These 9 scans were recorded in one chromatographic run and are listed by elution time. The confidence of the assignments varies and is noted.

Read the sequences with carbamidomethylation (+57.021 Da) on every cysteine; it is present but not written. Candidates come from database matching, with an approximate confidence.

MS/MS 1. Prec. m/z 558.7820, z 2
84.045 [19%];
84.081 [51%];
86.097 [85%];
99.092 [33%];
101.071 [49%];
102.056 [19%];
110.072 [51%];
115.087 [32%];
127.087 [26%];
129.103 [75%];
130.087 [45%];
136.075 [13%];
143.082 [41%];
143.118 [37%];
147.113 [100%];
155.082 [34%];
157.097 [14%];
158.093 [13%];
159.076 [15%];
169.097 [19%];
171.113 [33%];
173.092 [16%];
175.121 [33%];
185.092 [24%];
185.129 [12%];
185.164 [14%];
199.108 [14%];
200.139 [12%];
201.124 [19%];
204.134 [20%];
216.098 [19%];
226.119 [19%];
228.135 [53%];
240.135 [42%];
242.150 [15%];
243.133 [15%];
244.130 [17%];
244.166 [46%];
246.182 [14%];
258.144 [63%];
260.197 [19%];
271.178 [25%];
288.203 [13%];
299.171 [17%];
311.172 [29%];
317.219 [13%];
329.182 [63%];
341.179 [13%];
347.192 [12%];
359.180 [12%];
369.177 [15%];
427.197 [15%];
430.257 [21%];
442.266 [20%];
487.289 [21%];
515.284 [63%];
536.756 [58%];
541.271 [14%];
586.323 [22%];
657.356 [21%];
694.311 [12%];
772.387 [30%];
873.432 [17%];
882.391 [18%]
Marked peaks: y1 at 147.113, y3 at 347.192, y5 at 515.284, y6 at 586.323, y7 at 657.356, y7++ at 329.182, y8 at 772.387, y9 at 873.432, b2 at 143.082, b3 at 244.130, y1-H2O at 129.103, y1-NH3 at 130.087, y2-H2O at 258.144, b3-H2O at 226.119, a2 at 115.087, int(AAP) at 240.135, int(AAPA) at 311.172, int(PAAE) at 369.177, imm E-H2O at 84.045, imm K-NH3 at 84.081, imm E at 102.056
Peptide matches:
#1 AATTDAAPAAEK (99%)
Formula: C46H77N13O19 | Theoretical neutral mass: 1115.5459 Da | Order not fixed by the main ion series: P8-A9, A10-E11

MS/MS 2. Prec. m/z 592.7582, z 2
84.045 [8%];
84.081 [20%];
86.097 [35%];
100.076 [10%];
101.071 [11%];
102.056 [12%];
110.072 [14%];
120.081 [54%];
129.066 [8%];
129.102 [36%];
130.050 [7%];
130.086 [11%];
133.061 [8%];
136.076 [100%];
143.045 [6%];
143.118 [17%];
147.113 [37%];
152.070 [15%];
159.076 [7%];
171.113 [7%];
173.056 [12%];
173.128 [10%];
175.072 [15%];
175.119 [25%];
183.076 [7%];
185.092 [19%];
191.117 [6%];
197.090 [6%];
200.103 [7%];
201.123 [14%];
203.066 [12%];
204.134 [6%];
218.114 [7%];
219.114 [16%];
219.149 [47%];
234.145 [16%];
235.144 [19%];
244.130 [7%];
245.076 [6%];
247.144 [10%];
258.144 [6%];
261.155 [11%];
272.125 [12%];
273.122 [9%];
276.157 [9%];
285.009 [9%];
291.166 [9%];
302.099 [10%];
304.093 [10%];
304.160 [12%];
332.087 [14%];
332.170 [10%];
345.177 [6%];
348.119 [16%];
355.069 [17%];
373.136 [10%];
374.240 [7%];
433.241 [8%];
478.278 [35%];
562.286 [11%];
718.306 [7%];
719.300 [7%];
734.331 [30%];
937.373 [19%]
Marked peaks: y1 at 147.113, y2 at 234.145, y3 at 291.166, y9 at 937.373, b2 at 247.144, y1-H2O at 129.102, y1-NH3 at 130.086, a2 at 219.149, int(VTG) at 258.144, int(GDE) at 302.099, imm E-H2O at 84.045, imm K-NH3 at 84.081, imm E at 102.056, imm F at 120.081
Peptide matches:
#1 FVTGDEEDGSK via the M+1 peak (40%)

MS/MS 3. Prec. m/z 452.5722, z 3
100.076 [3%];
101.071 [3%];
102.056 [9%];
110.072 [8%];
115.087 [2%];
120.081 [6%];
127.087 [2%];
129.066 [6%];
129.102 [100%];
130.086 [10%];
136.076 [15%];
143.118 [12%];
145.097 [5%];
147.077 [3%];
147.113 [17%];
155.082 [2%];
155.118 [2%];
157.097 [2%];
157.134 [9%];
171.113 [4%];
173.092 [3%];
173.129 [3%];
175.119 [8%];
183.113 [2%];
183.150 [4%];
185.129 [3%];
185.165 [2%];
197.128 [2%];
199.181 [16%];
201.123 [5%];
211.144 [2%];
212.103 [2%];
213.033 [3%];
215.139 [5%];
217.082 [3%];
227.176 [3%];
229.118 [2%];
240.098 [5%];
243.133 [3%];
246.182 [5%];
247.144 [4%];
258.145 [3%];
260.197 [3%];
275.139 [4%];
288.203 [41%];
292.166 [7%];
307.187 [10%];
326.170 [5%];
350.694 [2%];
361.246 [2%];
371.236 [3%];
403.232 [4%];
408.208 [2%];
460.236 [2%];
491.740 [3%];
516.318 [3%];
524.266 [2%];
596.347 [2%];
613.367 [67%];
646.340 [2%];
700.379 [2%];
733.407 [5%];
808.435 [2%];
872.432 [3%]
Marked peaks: y1 at 147.113, y2 at 260.197, y6 at 700.379, y6++ at 350.694, y7++ at 408.208, y8 at 872.432, b2 at 227.176, y1-H2O at 129.102, y1-NH3 at 130.086, y8-CH4SO at 808.435, b5-NH3 at 524.266, a2 at 199.181, imm Q at 101.071, imm E at 102.056, imm H at 110.072
Peptide matches:
#1 IIEQGN[+0.9840]GHM[+15.9949]VLK (75%)

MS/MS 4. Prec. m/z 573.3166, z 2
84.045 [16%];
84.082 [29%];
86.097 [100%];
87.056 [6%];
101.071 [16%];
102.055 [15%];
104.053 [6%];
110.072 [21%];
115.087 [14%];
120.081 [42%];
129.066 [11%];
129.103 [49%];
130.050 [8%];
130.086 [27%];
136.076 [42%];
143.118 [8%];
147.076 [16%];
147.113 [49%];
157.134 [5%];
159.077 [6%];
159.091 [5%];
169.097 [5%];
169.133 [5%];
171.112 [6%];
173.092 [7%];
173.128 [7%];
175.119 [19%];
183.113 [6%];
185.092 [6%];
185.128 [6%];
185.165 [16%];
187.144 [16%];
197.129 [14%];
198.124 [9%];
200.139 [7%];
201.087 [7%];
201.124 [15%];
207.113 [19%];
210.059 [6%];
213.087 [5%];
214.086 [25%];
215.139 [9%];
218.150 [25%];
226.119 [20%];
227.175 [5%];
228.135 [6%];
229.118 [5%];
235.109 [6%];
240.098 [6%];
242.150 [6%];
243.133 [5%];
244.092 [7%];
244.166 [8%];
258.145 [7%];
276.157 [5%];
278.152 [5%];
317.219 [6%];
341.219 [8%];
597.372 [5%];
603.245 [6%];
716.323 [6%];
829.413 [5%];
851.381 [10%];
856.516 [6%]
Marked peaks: y1 at 147.113, y2 at 218.150, y3 at 317.219, b2 at 226.119, b5 at 603.245, b6 at 716.323, b7 at 829.413, y1-H2O at 129.103, y1-NH3 at 130.086, y2-H2O at 200.139, y2-NH3 at 201.124, y8-CH4SO at 856.516, a2 at 198.124, imm E-H2O at 84.045, imm K-NH3 at 84.082, imm L/I at 86.097, imm Q at 101.071, imm E at 102.055, imm M at 104.053
Peptide matches:
#1 PQTM[+15.9949]ELLVAK (99%)
Formula: C50H88N12O16S | Theoretical neutral mass: 1144.6162 Da | Order not fixed by the main ion series: P1-Q2, T3-E5

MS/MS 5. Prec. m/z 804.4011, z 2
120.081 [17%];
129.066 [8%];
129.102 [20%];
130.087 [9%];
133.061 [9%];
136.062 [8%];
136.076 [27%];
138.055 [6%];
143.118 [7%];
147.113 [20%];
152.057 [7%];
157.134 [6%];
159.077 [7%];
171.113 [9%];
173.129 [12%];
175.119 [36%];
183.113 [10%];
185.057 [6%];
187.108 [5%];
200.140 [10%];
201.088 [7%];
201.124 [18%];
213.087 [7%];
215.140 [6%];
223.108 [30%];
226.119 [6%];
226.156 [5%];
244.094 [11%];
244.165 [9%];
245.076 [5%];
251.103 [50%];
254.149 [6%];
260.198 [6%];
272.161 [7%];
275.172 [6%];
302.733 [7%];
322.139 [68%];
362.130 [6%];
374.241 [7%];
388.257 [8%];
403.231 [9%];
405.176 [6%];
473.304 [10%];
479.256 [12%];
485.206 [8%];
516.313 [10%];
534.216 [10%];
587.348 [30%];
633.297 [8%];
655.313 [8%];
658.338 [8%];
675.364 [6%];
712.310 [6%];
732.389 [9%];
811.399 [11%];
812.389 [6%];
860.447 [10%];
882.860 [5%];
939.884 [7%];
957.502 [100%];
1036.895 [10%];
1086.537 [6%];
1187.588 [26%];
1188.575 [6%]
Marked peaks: y1 at 147.113, y4 at 374.241, y5 at 473.304, y7 at 675.364, y8 at 732.389, y10 at 860.447, y11 at 957.502, y11++ at 479.256, y12 at 1086.537, y13 at 1187.588, b2 at 251.103, b3 at 322.139, y1-H2O at 129.102, y1-NH3 at 130.087, y7-NH3 at 658.338, a2 at 223.108, int(GA) at 129.066, int(AV-CO) at 143.118, int(AV) at 171.113, int(VT-CO) at 173.129, int(VT-H2O) at 183.113, int(VT) at 201.124, int(PGA) at 226.119, int(AVT-H2O) at 254.149, int(AVT) at 272.161, imm Y at 136.076
Peptide matches:
#1 SYAVTEPGAGSDVAGVK (99%)
Formula: C69H110N18O26 | Theoretical neutral mass: 1606.7839 Da | Order not fixed by the main ion series: S1-Y2, G8-A9, S11-D12, A14-V16

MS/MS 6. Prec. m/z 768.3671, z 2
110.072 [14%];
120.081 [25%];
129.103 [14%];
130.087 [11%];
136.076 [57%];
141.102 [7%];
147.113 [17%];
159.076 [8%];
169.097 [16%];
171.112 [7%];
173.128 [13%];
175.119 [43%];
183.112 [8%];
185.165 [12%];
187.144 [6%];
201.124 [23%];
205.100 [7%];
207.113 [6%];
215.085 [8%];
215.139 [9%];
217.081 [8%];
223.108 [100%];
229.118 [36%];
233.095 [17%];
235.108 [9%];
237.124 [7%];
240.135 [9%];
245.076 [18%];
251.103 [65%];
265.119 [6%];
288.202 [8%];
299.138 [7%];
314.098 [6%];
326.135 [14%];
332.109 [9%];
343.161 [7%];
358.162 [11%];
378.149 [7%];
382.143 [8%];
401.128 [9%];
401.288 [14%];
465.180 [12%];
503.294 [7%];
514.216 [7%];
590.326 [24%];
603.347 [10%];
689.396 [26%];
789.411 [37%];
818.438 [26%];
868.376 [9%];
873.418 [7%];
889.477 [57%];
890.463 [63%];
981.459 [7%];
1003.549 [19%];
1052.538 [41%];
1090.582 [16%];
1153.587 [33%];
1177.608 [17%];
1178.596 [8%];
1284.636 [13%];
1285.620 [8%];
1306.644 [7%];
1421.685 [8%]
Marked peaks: y1 at 175.119, y2 at 288.202, y4 at 503.294, y5 at 590.326, y6 at 689.396, y7 at 818.438, y8 at 889.477, y9 at 1052.538, y10 at 1153.587, y11 at 1284.636, b2 at 251.103, b3 at 382.143, b2-H2O at 233.095, b4-H2O at 465.180, a2 at 223.108, int(TL-CO) at 187.144, int(EV-CO) at 201.124, int(YA-CO) at 207.113, int(TL) at 215.139, int(EV) at 229.118, int(YA) at 235.108, int(TY-CO) at 237.124, int(TY) at 265.119, imm Y at 136.076
Peptide matches:
#1 SYMTYAEVSNTLR via the M+1 peak (99%)
Formula: C66H103N17O23S | Theoretical neutral mass: 1533.7133 Da | Order not fixed by the main ion series: S1-Y2, N10-T11

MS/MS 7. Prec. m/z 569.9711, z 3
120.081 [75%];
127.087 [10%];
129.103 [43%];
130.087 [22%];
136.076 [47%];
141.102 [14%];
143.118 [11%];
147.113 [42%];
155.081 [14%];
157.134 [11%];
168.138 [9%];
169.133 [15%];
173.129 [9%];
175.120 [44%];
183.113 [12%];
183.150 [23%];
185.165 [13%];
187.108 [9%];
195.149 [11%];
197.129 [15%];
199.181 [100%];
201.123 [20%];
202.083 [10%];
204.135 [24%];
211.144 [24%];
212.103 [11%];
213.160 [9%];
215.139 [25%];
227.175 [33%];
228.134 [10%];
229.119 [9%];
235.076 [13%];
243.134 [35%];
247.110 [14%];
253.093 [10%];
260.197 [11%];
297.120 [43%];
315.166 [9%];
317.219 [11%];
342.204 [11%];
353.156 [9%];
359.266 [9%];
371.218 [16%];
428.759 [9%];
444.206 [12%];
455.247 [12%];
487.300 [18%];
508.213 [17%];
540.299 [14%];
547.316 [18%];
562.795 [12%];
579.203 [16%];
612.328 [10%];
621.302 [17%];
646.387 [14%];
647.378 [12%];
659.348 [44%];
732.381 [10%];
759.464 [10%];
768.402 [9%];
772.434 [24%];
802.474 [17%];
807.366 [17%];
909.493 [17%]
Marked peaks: y1 at 147.113, y2 at 204.135, y3 at 317.219, y5 at 547.316, y6 at 646.387, y7 at 759.464, y8++ at 428.759, b2 at 235.076, b5 at 579.203, y1-H2O at 129.103, y1-NH3 at 130.087, y2-NH3 at 187.108
Peptide matches:
#1 M[+15.9949]SSEQLTGPLVTEIGK via the M+2 peak (90%)
Formula: C72H124N18O27S | Theoretical neutral mass: 1704.8604 Da | Order not fixed by the main ion series: M1-S2, S3-Q5, L6-G8, T12-E13

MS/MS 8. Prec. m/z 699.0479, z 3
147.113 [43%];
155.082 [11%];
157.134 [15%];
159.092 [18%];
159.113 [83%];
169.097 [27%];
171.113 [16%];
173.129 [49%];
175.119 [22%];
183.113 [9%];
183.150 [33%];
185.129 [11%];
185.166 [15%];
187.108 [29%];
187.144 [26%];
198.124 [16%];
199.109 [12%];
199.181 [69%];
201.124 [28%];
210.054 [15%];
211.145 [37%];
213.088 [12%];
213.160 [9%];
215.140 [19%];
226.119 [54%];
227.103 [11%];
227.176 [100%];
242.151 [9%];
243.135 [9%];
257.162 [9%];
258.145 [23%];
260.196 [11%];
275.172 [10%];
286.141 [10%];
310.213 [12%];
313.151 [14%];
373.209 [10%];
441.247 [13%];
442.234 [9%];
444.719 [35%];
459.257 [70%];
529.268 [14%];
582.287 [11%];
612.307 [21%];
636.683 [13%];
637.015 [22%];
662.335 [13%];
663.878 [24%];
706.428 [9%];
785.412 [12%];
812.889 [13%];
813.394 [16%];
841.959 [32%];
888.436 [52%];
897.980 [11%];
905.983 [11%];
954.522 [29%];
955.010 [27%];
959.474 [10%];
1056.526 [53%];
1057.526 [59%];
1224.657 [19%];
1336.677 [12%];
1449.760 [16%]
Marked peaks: y1 at 147.113, y2 at 275.172, y4 at 459.257, y12++ at 663.878, y14++ at 785.412, y15++ at 841.959, y16++ at 905.983, y17++ at 954.522, y17+++ at 636.683, b2 at 187.108, y2-H2O at 257.162, y2-NH3 at 258.145, y4-H2O at 441.247, y4-NH3 at 442.234, b2-H2O at 169.097, a2 at 159.113, int(ALG) at 242.151, int(PSQ) at 313.151, int(PQIQD) at 582.287, y17+++ isotope at 637.015
Peptide matches:
#1 SVPQIQDERDALGLLPSQK via the M+1 peak (90%)
Formula: C90H152N26O31 | Theoretical neutral mass: 2093.1117 Da | Order not fixed by the main ion series: S1-V2, Q6-D7, E8-L15, P16-S17

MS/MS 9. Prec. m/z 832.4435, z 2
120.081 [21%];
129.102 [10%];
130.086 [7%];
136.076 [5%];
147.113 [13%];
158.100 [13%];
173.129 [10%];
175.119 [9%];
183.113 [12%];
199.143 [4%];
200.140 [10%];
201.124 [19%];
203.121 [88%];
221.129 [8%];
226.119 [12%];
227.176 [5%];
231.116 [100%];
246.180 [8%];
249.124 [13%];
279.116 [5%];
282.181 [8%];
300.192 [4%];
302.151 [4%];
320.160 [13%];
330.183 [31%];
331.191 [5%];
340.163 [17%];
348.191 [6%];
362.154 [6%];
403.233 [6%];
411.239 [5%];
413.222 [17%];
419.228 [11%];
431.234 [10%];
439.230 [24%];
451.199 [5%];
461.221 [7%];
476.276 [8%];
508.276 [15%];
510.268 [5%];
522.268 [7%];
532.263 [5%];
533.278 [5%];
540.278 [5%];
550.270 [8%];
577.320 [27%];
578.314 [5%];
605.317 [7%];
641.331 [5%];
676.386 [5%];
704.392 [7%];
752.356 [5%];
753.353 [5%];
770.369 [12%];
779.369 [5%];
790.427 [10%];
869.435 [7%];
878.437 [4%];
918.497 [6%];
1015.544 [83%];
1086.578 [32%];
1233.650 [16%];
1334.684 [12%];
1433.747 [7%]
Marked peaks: y1 at 147.113, y2 at 246.180, y4 at 476.276, y5 at 577.320, y6 at 676.386, y7 at 790.427, y8 at 918.497, y9 at 1015.544, y9++ at 508.276, y10 at 1086.578, y11 at 1233.650, y12 at 1334.684, y13 at 1433.747, b2 at 231.116, b3 at 330.183, b4 at 431.234, y1-H2O at 129.102, y1-NH3 at 130.086, b4-H2O at 413.222, a2 at 203.121, int(VT-CO) at 173.129, int(VT-H2O) at 183.113, int(VV) at 199.143, int(VT) at 201.124, int(TF-CO) at 221.129, int(PQ) at 226.119, int(TF) at 249.124, int(VVT-H2O) at 282.181, int(VVT) at 300.192, int(TFA-H2O) at 302.151, int(TFA) at 320.160, int(PQN) at 340.163, int(VTF) at 348.191, int(VTFA) at 419.228, int(PQNV) at 439.230, int(PQNVT) at 540.278, imm F at 120.081
Peptide matches:
#1 MVVTFAPQNVTTEVK (99%)
Formula: C74H122N18O23S | Theoretical neutral mass: 1662.8651 Da | Order not fixed by the main ion series: M1-V2, T12-E13

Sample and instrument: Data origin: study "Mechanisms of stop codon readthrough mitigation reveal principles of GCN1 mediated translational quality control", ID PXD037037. Organisms in this study: Caenorhabditis elegans and Homo sapiens. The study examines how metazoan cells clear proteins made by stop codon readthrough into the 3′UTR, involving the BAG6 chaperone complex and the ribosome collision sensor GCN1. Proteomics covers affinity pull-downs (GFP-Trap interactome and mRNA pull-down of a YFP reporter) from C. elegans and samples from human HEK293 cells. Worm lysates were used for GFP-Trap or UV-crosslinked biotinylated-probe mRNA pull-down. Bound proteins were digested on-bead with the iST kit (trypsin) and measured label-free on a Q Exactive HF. Digestion of the proteins employed trypsin. Fragmentation by HCD; spectra measured on Q Exactive HF.